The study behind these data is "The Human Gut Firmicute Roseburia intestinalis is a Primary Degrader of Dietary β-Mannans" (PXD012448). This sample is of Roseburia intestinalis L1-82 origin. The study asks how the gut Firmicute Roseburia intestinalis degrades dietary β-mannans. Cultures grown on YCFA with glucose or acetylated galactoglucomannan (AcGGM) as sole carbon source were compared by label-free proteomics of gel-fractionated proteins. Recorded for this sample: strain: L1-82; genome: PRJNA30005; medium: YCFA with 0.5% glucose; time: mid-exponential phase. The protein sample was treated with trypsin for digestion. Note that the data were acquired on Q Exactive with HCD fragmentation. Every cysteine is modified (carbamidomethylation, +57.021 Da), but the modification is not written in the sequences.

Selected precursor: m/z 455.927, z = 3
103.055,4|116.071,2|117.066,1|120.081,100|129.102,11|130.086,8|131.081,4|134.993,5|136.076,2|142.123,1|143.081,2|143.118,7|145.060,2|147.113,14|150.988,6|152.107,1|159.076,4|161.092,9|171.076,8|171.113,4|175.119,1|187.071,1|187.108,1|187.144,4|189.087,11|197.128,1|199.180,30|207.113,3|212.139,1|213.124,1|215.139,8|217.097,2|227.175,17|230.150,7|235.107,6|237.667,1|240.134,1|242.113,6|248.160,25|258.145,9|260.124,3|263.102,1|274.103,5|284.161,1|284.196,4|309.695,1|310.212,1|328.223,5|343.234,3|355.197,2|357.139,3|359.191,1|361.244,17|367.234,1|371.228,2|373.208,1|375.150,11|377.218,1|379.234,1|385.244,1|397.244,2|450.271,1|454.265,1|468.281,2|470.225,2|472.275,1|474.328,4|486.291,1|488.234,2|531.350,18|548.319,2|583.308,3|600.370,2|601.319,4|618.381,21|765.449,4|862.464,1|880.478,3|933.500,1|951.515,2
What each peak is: 147.113: y1; 248.160: y2; 361.244: y3; 474.328: y4; 237.667: y4(2+); 531.350: y5; 618.381: y6; 309.695: y6(2+); 765.449: y7; 880.478: y8; 951.515: y9; 227.175: b2; 328.223: b3; 486.291: b5; 601.319: b6; 129.102: y1-H2O; 130.086: y1-NH3; 230.150: y2-H2O; 116.071: y2-NH3(2+); 343.234: y3-H2O; 600.370: y6-H2O; 862.464: y8-H2O; 933.500: y9-H2O; 310.212: b3-H2O; 397.244: b4-H2O; 468.281: b5-H2O; 583.308: b6-H2O; 199.180: a2; 117.066: internal SG-CO; 131.081: internal SA-CO; 143.118: internal GI-CO; 145.060: internal SG; 159.076: internal SA; 161.092: internal TS-CO; 171.076: internal TS-H2O; 171.113: internal GI; 187.071: internal AD; 187.144: internal LT-CO; 189.087: internal TS; 197.128: internal LT-H2O; 207.113: internal FS-CO; 215.139: internal LT; 217.097: internal FS-H2O; 235.107: internal FS; 240.134: internal SGI-H2O; 242.113: internal TSA-H2O; 258.145: internal SGI; 260.124: internal TSA; 263.102: internal DF; 274.103: internal SAD; 284.196: internal GIL; 371.228: internal SGIL; 373.208: internal LTSA; 375.150: internal TSAD; 385.244: internal GILT; 120.081: imm F
Matches:
  LLTSADFSGILTK | almost certain
Cleavages seen: 11 of 12
Precursor neutral mass: 1364.759 Da
Residues whose order the peaks leave open: none